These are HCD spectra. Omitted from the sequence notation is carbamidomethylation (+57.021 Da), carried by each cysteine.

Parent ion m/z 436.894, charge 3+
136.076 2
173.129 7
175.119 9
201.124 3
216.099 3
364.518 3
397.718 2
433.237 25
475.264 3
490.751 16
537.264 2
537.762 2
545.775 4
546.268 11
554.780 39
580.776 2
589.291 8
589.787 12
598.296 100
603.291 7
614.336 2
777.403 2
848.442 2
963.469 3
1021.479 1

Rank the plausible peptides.
- LSQDAYRRNSV [near certain]

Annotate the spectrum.
136.08,immonium Y
173.13,a2
201.12,b2
216.10,int. SQ
397.72,y6^2+
433.24,y7^2+
475.26,y4
490.75,y8^2+
545.78,y9-H2O^2+
546.27,y9-NH3^2+
554.78,y9^2+
589.29,y10-H2O^2+
589.79,y10-NH3^2+
598.30,y10^2+
614.34,y5-NH3
777.40,y6-NH3
848.44,y7-NH3
963.47,y8-NH3

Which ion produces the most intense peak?
The signal at m/z 598.296 is annotated y10^2+: the last 10 residues (SQDAYRRNSV), charge 2+.